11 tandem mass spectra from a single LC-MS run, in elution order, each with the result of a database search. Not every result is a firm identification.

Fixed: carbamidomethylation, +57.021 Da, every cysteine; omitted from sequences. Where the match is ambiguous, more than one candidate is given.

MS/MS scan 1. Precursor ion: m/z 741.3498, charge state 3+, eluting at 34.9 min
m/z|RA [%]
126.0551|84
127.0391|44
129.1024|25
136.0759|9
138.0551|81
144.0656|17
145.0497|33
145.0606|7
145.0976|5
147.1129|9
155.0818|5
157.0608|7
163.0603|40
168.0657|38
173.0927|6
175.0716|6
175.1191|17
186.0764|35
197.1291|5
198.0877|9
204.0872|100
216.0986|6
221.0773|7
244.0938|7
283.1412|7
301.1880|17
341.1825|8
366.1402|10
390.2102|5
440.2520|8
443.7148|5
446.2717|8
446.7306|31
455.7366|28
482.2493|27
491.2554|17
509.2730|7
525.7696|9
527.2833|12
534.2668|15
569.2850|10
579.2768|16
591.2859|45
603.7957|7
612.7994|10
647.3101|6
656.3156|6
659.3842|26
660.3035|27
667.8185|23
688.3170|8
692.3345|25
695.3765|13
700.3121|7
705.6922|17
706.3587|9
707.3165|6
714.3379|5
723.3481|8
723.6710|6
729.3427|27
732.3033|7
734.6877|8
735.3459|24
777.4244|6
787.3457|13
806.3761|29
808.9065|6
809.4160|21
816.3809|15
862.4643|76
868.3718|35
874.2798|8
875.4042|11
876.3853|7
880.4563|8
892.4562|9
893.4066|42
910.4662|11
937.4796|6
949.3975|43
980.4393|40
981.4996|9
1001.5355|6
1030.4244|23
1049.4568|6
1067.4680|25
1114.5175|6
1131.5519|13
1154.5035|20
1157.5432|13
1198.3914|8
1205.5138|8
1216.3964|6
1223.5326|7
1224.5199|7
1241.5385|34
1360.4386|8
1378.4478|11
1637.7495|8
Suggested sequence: VPTAASPANTASSSSSNTGSGGGTR
P(correct): 99%
Explained peaks: 175.12 -> y1+, 197.13 -> b2+, 198.09 -> internal GGT-H2O, 216.10 -> internal GGT, 283.14 -> internal PAN, 341.18 -> internal PTAA, 390.21 -> y4+, 440.25 -> b5+, 509.27 -> b6-H2O+, 527.28 -> b6+, 534.27 -> y6+, 591.29 -> y7+, 692.33 -> y8+, 695.38 -> b8+, 707.32 -> y16++, 735.35 -> precursor-H2O+++, 806.38 -> y9+, 809.42 -> b9+, 875.40 -> y10-H2O+, 876.39 -> y10-NH3+, 892.46 -> b10-H2O+, 893.41 -> y10+, 910.47 -> b10+, 980.44 -> y11+, 981.50 -> b11+, 1049.46 -> y12-H2O+, 1067.47 -> y12+, 1154.50 -> y13+, 1223.53 -> y14-H2O+, 1224.52 -> y14-NH3+, 1241.54 -> y14+

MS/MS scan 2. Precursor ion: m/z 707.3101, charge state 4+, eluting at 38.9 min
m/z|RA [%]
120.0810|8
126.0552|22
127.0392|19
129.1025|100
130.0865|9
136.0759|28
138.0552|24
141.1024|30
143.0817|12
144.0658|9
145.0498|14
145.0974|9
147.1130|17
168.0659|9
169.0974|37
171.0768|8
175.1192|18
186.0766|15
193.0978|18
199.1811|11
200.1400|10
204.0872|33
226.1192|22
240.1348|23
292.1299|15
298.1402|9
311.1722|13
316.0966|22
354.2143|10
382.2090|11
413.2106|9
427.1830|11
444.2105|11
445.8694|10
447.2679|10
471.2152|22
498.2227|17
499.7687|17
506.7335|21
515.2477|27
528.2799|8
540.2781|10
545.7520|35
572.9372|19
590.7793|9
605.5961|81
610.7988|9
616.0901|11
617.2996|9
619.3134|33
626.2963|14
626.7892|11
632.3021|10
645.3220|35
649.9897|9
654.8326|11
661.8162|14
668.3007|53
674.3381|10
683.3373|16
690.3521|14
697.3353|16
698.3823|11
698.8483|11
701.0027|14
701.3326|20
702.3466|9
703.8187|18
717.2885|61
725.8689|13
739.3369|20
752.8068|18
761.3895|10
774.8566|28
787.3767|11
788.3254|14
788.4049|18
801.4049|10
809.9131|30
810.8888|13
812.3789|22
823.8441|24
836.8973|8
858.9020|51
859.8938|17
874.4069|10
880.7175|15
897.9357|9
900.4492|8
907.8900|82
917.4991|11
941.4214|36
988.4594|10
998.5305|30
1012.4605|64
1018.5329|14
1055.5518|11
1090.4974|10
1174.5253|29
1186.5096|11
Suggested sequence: ETAYLEMLTQADDM(+15.99)WAEMEGGYKK
P(correct): 50%
Alternative assignments: ETAYLEM(+15.99)LTQADDMWAEMEGGYKK (5%)
Localization is not certain.
Explained peaks, assuming the first: 130.09 -> y1-NH3+, 136.08 -> imm. Y, 147.11 -> y1+, 471.22 -> y8++, 498.22 -> y9-NH3++, 506.73 -> y9++, 590.78 -> y10-H2O++, 788.33 -> y13++, 812.38 -> y7+, 823.84 -> y14++, 941.42 -> y8+, 1012.46 -> y9+

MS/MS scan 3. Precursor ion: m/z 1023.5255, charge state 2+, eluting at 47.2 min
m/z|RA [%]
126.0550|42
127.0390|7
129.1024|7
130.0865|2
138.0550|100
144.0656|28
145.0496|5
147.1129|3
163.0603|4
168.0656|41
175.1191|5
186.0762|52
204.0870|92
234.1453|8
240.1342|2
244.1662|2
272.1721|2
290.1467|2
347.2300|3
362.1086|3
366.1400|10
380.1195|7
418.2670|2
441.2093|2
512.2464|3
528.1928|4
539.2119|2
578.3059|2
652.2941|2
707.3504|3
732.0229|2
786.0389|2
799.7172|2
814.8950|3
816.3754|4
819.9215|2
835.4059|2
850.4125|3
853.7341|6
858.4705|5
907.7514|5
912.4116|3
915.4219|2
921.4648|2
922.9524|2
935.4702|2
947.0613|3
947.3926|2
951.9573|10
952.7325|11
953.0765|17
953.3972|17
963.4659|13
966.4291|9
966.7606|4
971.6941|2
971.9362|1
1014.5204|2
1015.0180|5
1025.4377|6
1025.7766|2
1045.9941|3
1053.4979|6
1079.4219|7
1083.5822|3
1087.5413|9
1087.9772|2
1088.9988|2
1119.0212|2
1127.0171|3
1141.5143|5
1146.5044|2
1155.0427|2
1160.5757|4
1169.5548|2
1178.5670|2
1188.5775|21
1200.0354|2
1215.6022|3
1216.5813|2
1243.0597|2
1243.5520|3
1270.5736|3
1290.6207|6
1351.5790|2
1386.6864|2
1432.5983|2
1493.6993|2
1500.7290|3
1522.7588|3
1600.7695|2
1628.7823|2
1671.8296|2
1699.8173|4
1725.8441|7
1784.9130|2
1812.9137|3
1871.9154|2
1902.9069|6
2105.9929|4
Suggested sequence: (-17.03)-QNRPVEQQPQPTNQAISK
P(correct): 90%
Explained peaks: 129.10 -> y1-H2O+, 130.09 -> y1-NH3+, 147.11 -> y1+, 234.15 -> y2+, 347.23 -> y3+, 418.27 -> y4+, 578.31 -> b5+, 707.35 -> b6+, 814.90 -> b14++, 835.41 -> b7+, 850.41 -> b15++, 858.47 -> y8+, 935.47 -> a8+, 963.47 -> b8+, 1014.52 -> precursor-H2O++, 1015.02 -> precursor-NH3++, 1083.58 -> y10+, 1160.58 -> a10+, 1188.58 -> b10+, 1386.69 -> b12+, 1500.73 -> b13+, 1628.78 -> b14+, 1671.83 -> a15+, 1699.82 -> b15+, 1784.91 -> a16+, 1812.91 -> b16+

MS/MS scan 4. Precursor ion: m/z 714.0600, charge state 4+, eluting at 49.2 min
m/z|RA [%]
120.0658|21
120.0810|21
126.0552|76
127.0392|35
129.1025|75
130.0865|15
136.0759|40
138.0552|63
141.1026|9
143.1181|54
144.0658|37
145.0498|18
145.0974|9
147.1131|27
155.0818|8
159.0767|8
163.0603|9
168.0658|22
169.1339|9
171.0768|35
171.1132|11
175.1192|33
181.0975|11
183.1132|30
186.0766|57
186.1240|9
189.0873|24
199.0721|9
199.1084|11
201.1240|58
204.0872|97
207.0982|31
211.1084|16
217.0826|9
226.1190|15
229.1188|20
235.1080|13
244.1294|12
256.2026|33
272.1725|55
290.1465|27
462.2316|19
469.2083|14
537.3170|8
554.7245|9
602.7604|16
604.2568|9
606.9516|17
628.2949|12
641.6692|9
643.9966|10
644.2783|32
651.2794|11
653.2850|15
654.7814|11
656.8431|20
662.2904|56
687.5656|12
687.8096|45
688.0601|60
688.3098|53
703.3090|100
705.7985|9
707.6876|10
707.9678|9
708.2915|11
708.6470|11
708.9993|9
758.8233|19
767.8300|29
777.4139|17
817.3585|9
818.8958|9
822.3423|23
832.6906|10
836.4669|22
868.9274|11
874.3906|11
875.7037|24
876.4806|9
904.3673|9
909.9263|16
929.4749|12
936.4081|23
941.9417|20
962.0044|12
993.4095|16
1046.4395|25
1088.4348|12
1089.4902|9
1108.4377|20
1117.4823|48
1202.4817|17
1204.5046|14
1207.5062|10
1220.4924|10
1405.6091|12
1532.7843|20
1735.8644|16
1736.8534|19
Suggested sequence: EVESSDKDSENVEPTVDSEDKEDDR
P(correct): 99%
Explained peaks: 175.12 -> y1+, 201.12 -> a2+, 211.11 -> b2-H2O+, 229.12 -> b2+, 290.15 -> y2+, 469.21 -> y12+++, 554.72 -> y9++, 604.26 -> y10++, 651.28 -> b12-H2O++, 654.78 -> y11++, 703.31 -> y12++, 758.82 -> y13-H2O++, 767.83 -> y13++, 817.36 -> y14++, 832.69 -> y22+++, 874.39 -> y15++, 875.70 -> y23+++, 993.41 -> y8+, 1088.43 -> b10-H2O+, 1108.44 -> y9+, 1202.48 -> b11-H2O+, 1207.51 -> y10+, 1220.49 -> b11+, 1405.61 -> y12+

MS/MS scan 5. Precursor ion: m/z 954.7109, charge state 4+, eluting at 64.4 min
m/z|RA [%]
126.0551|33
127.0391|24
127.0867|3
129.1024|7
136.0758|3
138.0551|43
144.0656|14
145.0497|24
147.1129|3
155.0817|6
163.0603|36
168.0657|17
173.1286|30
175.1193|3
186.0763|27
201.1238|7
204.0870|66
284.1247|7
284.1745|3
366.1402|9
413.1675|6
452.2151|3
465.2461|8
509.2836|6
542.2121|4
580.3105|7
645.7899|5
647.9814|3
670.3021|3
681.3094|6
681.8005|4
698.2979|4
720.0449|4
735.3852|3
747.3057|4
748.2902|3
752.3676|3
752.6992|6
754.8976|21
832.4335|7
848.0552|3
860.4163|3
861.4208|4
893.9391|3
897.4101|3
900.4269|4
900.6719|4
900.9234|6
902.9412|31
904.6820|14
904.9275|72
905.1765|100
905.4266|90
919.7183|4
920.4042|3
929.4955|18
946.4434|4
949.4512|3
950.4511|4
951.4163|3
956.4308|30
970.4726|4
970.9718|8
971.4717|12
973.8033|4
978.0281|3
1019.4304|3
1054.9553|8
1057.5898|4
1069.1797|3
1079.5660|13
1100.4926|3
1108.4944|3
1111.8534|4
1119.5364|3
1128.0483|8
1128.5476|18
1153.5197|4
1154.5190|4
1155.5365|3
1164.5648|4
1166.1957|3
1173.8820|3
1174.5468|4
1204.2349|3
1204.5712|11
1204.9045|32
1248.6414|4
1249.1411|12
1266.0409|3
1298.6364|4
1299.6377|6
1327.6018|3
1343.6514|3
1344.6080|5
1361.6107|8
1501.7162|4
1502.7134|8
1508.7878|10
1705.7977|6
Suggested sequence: SIPGEEEGVGGVGANHAPPDDNHAPPAADKPPPEPQHK
P(correct): 90%
Explained peaks: 129.10 -> y1-H2O+, 147.11 -> y1+, 173.13 -> a2+, 201.12 -> b2+, 284.17 -> y2+, 465.25 -> y8++, 509.28 -> y4+, 735.39 -> y6+, 752.37 -> y21+++, 752.70 -> y21+++ iso1, 754.90 -> y14++, 832.43 -> y7+, 904.68 -> y36++++, 950.45 -> precursor-NH3++++, 1057.59 -> y9+, 1119.54 -> y21-NH3++, 1128.05 -> y21++, 1128.55 -> y21++ iso1, 1154.52 -> b24++, 1508.79 -> y14+

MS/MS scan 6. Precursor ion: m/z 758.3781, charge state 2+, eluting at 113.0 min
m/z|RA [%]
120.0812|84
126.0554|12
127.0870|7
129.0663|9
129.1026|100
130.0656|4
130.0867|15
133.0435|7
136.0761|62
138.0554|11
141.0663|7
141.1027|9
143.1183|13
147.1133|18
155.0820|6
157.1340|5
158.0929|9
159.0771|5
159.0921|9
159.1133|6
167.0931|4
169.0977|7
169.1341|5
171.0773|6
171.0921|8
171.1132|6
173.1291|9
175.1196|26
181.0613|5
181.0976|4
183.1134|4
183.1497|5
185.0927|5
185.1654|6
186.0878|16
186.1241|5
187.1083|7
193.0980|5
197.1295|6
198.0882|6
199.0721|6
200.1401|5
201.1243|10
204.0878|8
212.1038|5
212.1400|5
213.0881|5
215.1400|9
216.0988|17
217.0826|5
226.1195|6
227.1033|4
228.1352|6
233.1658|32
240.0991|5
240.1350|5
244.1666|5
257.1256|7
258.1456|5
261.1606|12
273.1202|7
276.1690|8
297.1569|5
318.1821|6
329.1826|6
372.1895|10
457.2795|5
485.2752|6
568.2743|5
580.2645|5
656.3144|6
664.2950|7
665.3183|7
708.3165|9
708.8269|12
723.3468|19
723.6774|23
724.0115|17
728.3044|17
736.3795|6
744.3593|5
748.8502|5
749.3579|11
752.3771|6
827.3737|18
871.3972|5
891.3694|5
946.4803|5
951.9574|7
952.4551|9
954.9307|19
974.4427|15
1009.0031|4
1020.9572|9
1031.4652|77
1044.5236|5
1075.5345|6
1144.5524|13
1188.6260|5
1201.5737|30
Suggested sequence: VSQGIGFVCYETR
P(correct): 99%
Explained peaks: 120.08 -> imm. F, 133.04 -> imm. C(cam), 136.08 -> imm. Y, 158.09 -> y1-NH3+, 159.11 -> a2+, 169.10 -> b2-H2O+, 175.12 -> y1+, 187.11 -> b2+, 228.14 -> internal GIG, 273.12 -> internal SQG, 276.17 -> y2+, 297.16 -> b3-H2O+, 318.18 -> internal IGF, 372.19 -> b4+, 457.28 -> a5+, 485.28 -> b5+, 568.27 -> y4+, 656.31 -> y11-H2O++, 665.32 -> y11++, 728.30 -> y5+, 749.36 -> precursor-H2O++, 827.37 -> y6+, 974.44 -> y7+, 1031.47 -> y8+, 1144.55 -> y9+, 1201.57 -> y10+

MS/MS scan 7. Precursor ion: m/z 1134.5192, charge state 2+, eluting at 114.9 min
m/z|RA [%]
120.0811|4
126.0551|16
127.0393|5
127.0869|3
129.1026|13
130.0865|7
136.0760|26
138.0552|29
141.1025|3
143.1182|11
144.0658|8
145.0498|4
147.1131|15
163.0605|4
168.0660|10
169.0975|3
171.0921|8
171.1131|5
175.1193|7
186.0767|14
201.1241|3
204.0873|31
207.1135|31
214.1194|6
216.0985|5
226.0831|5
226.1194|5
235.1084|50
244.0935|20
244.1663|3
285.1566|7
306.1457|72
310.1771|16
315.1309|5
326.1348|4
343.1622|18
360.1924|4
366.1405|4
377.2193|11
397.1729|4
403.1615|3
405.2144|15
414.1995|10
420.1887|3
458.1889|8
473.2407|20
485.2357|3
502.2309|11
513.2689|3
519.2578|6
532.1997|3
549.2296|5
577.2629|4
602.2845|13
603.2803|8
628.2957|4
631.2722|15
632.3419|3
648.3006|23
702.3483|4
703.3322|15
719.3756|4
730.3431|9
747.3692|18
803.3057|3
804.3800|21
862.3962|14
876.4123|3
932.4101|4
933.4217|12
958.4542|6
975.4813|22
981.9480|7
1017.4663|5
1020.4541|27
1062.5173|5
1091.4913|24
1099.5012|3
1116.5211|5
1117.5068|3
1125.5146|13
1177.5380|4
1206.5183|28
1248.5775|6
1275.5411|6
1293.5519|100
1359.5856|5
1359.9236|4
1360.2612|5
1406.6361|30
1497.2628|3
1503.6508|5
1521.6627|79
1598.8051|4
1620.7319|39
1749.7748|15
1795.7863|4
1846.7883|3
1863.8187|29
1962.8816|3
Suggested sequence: AYAVNEVDISDASETTEYYK
P(correct): 99%
Explained peaks: 129.10 -> y1-H2O+, 130.09 -> y1-NH3+, 136.08 -> imm. Y, 143.12 -> internal AV-CO, 147.11 -> y1+, 171.11 -> internal AV, 201.12 -> internal IS, 207.11 -> a2+, 214.12 -> internal VN, 216.10 -> internal NE-CO, 226.08 -> internal NE-H2O, 235.11 -> b2+, 244.09 -> internal NE, 285.16 -> internal AVN, 306.15 -> b3+, 310.18 -> y2+, 343.16 -> internal VNE, 377.22 -> a4+, 405.21 -> b4+, 414.20 -> internal AVNE, 458.19 -> internal NEVD, 473.24 -> y3+, 502.23 -> b5-NH3+, 519.26 -> b5+, 602.28 -> y4+, 631.27 -> b6-NH3+, 648.30 -> b6+, 703.33 -> y5+, 719.38 -> a7+, 730.34 -> b7-NH3+, 747.37 -> b7+, 804.38 -> y6+, 862.40 -> b8+, 932.41 -> y16++, 933.42 -> y7+, 958.45 -> b9-NH3+, 975.48 -> b9+, 981.95 -> y17++, 1017.47 -> y18++, 1020.45 -> y8+, 1062.52 -> b10+, 1091.49 -> y9+, 1125.51 -> precursor-H2O++, 1177.54 -> b11+, 1206.52 -> y10+, 1248.58 -> b12+, 1275.54 -> y11-H2O+, 1293.55 -> y11+, 1406.64 -> y12+, 1503.65 -> y13-H2O+, 1521.66 -> y13+, 1620.73 -> y14+, 1749.77 -> y15+, 1795.79 -> b17+, 1846.79 -> y16-NH3+, 1863.82 -> y16+, 1962.88 -> y17+

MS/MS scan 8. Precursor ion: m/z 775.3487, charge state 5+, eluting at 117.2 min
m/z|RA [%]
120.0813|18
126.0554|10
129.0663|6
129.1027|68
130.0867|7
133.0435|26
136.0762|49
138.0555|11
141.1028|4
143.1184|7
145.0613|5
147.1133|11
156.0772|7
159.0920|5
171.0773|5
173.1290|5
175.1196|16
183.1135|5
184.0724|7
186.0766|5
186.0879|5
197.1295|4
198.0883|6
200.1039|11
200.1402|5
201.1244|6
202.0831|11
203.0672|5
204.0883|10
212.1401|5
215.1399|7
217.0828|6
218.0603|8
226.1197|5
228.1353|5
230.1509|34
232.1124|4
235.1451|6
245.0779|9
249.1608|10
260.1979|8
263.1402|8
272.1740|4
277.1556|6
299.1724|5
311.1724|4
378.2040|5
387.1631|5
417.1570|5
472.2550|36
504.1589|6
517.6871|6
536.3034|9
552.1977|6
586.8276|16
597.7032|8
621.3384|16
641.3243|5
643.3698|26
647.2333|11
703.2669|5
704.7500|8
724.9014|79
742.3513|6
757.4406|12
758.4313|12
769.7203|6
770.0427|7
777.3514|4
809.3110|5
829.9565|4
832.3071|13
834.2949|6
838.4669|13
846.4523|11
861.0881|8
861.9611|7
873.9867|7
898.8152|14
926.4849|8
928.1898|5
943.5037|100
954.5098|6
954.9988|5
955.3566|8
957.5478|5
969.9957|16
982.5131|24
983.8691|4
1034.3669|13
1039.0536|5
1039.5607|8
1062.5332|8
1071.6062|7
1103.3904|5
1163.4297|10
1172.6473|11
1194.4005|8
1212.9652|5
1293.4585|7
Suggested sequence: SFHCDGQSDCVDGSDEIGCAQVYITKPPQPSYVR
P(correct): 99%
Explained peaks: 120.08 -> imm. F, 133.04 -> imm. C(cam), 136.08 -> imm. Y, 145.06 -> internal GS, 175.12 -> y1+, 186.09 -> internal GQ, 197.13 -> internal IT-H2O, 200.10 -> internal AQ, 200.14 -> internal QV-CO, 203.07 -> internal SD, 212.14 -> internal TK-H2O, 215.14 -> internal IT, 217.08 -> internal DE-CO, 218.06 -> internal GC, 226.12 -> internal PQ, 228.14 -> internal QV, 230.15 -> internal TK, 235.15 -> internal VY-CO, 245.08 -> internal DE, 249.16 -> internal YI-CO, 263.14 -> internal VY, 277.16 -> internal YI, 299.17 -> internal AQV, 311.17 -> y5++, 378.20 -> internal YIT, 417.16 -> internal GCAQ, 472.26 -> y8++, 517.69 -> b9++, 536.30 -> y9++, 586.83 -> y10++, 597.70 -> b10++, 621.34 -> y5+, 643.37 -> y11++, 647.23 -> b5+, 704.75 -> b12++, 724.90 -> y12++, 829.96 -> y14-NH3++, 832.31 -> b7+, 834.29 -> b15++, 838.47 -> y14++, 846.45 -> y7+, 873.99 -> y15++, 898.82 -> b16++, 926.48 -> y8-NH3+, 943.50 -> y8+, 955.36 -> b17++, 982.51 -> y17++, 983.87 -> b18++, 1034.37 -> b9+, 1039.05 -> y18++, 1039.56 -> y18++ iso1, 1071.61 -> y9+, 1163.43 -> b21++, 1172.65 -> y10+, 1194.40 -> b10+, 1212.97 -> b22++, 1293.46 -> b11+

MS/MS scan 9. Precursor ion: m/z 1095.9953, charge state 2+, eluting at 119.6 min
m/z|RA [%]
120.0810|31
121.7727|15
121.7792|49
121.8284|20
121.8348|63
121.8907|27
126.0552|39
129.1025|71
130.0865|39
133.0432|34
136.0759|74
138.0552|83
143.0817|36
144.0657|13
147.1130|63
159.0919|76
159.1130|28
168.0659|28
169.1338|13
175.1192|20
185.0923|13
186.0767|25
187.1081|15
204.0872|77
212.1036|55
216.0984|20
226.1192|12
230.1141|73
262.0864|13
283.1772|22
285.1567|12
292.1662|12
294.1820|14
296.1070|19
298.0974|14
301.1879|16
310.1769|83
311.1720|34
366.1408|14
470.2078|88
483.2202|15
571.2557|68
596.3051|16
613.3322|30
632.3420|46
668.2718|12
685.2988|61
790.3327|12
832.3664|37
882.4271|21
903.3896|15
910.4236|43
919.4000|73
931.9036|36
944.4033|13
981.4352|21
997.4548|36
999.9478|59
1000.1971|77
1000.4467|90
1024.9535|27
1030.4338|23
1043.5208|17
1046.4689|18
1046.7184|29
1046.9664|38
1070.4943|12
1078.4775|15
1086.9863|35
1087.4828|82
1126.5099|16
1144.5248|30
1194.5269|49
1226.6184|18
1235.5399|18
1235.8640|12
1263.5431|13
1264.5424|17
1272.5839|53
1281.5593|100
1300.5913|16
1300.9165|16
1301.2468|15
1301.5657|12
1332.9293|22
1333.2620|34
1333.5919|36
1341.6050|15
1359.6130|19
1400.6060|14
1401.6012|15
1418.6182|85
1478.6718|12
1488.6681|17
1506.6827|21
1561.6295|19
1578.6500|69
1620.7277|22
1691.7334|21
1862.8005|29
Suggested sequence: AASVGNLCHSFQSFNTCYK
P(correct): 99%
Explained peaks: 120.08 -> imm. F, 129.10 -> y1-H2O+, 130.09 -> y1-NH3+, 133.04 -> imm. C(cam), 136.08 -> imm. Y, 143.08 -> b2+, 147.11 -> y1+, 159.11 -> internal SV-CO, 187.11 -> internal SV, 212.10 -> b3-H2O+, 216.10 -> internal QS, 230.11 -> b3+, 262.09 -> internal TC, 285.16 -> internal GNL, 292.17 -> y2-H2O+, 298.10 -> internal CH, 310.18 -> y2+, 311.17 -> b4-H2O+, 470.21 -> y3+, 483.22 -> b6-NH3+, 571.26 -> y4+, 596.31 -> b7-NH3+, 613.33 -> b7+, 668.27 -> y5-NH3+, 685.30 -> y5+, 832.37 -> y6+, 882.43 -> a9+, 903.39 -> y14++, 910.42 -> b9+, 919.40 -> y7+, 931.90 -> y15++, 981.44 -> y16++, 997.45 -> b10+, 1024.95 -> y17++, 1030.43 -> y8-NH3+, 1086.99 -> precursor-H2O++, 1087.48 -> precursor-NH3++, 1126.51 -> b11-H2O+, 1144.52 -> b11+, 1194.53 -> y9+, 1263.54 -> y10-H2O+, 1264.54 -> y10-NH3+, 1272.58 -> b12+, 1281.56 -> y10+, 1341.61 -> b13-H2O+, 1359.61 -> b13+, 1400.61 -> y11-H2O+, 1401.60 -> y11-NH3+, 1418.62 -> y11+, 1488.67 -> b14-H2O+, 1506.68 -> b14+, 1561.63 -> y12-NH3+, 1578.65 -> y12+, 1620.73 -> b15+, 1691.73 -> y13+, 1862.80 -> y15+

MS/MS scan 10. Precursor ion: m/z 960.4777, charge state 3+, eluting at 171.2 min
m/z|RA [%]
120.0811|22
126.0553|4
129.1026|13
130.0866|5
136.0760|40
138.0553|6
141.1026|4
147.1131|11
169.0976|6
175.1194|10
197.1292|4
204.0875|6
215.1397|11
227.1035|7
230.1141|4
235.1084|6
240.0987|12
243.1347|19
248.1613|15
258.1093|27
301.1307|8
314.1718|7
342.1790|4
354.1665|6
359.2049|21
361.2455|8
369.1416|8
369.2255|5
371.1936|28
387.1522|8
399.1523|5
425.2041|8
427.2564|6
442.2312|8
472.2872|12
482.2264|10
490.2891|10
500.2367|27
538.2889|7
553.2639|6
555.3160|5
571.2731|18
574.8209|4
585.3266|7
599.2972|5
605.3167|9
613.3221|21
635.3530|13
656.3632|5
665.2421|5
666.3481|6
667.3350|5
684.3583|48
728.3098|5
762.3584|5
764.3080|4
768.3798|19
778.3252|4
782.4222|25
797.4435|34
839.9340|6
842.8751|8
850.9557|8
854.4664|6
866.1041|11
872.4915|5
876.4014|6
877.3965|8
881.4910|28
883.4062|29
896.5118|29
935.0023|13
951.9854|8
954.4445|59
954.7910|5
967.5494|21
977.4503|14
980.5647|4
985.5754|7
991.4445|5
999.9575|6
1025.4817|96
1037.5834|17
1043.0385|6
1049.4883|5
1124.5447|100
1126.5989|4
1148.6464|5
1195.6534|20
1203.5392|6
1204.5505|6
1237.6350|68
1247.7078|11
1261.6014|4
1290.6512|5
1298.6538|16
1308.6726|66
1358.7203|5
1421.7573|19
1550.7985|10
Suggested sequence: YHLNAYNTPEFGNYASGVVFYLPSR
P(correct): 99%
Explained peaks: 120.08 -> imm. F, 136.08 -> imm. Y, 175.12 -> y1+, 301.13 -> b2+, 342.18 -> y3-NH3+, 359.20 -> y3+, 472.29 -> y4+, 599.30 -> b5+, 635.35 -> y5+, 762.36 -> b6+, 782.42 -> y6+, 842.88 -> b14++, 876.40 -> b7+, 881.49 -> y7+, 951.99 -> y17++, 954.79 -> precursor-NH3+++, 977.45 -> b8+, 980.56 -> y8+, 991.44 -> b18-NH3++, 999.96 -> b18++, 1037.58 -> y9+, 1049.49 -> b19++, 1195.65 -> y11+, 1203.54 -> b10+, 1204.55 -> b21++, 1358.72 -> y12+
Likely co-fragmented peptide: IEQELAIVAADYDEITK, charge 2, m/z 961.01; its peaks: 147.11 -> y1+, 243.13 -> b2+, 248.16 -> y2+, 361.25 -> y3+, 371.19 -> b3+, 490.29 -> y4+, 500.24 -> b4+, 605.32 -> y5+, 613.32 -> b5+, 684.36 -> b6+, 768.38 -> y6+, 797.44 -> b7+, 883.41 -> y7+, 896.51 -> b8+, 954.44 -> y8+, 967.55 -> b9+, 1025.48 -> y9+, 1124.54 -> y10+, 1237.64 -> y11+, 1308.67 -> y12+, 1421.76 -> y13+, 1550.80 -> y14+

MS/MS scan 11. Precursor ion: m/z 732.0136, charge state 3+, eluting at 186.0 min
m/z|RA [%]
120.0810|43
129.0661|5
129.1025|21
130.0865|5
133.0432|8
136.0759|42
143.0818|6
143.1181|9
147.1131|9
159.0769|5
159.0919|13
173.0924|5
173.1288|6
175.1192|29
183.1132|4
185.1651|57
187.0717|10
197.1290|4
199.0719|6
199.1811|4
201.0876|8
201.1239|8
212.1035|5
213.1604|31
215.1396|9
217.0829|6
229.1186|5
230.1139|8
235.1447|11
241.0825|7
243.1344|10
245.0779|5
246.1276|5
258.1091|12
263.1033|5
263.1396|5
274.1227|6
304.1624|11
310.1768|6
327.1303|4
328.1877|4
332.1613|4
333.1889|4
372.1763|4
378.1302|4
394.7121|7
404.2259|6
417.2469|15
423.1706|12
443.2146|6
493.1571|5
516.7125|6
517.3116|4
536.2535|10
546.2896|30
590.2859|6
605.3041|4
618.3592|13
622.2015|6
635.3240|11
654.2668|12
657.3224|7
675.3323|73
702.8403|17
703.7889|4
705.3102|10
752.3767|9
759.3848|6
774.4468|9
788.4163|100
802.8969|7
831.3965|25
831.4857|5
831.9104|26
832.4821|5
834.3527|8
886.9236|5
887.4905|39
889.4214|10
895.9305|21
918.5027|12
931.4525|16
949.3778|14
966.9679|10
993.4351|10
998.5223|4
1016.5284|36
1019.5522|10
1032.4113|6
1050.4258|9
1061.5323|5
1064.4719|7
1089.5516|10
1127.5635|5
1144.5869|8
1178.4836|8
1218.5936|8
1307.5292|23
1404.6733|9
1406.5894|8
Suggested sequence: IVDDFDEDTQEVIEEIER
P(correct): 99%
Explained peaks: 120.08 -> imm. F, 175.12 -> y1+, 185.17 -> a2+, 199.07 -> internal DT-H2O, 201.12 -> internal EV-CO, 212.10 -> internal TQ-H2O, 213.16 -> b2+, 215.14 -> internal IE-CO, 217.08 -> internal DT, 229.12 -> internal EV, 230.11 -> internal TQ, 243.13 -> internal IE, 245.08 -> internal DE, 258.11 -> internal QE, 263.10 -> internal DF, 304.16 -> y2+, 310.18 -> b3-H2O+, 328.19 -> b3+, 372.18 -> internal IEE, 378.13 -> internal DDF, 394.71 -> y6++, 417.25 -> y3+, 443.21 -> b4+, 493.16 -> internal DDFD, 546.29 -> y4+, 590.29 -> b5+, 657.32 -> y5-H2O+, 675.33 -> y5+, 705.31 -> b6+, 788.42 -> y6+, 834.35 -> b7+, 887.49 -> y7+, 949.38 -> b8+, 998.52 -> y8-H2O+, 1016.53 -> y8+, 1032.41 -> b9-H2O+, 1050.43 -> b9+, 1127.56 -> y9-NH3+, 1144.59 -> y9+, 1178.48 -> b10+, 1307.53 -> b11+, 1406.59 -> b12+

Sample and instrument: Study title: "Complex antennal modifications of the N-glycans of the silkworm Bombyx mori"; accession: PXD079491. Material from Bombyx mori was analysed. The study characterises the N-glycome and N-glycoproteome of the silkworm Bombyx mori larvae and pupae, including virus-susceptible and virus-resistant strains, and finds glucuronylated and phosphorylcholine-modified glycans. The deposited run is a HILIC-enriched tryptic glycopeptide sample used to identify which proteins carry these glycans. Recorded for this sample: extract: HILIC glycopeptide enrichment, trypsin in-solution digest. Digestion enzyme: trypsin. Mass spectrometer: Q Exactive HF. Fragmentation method: HCD.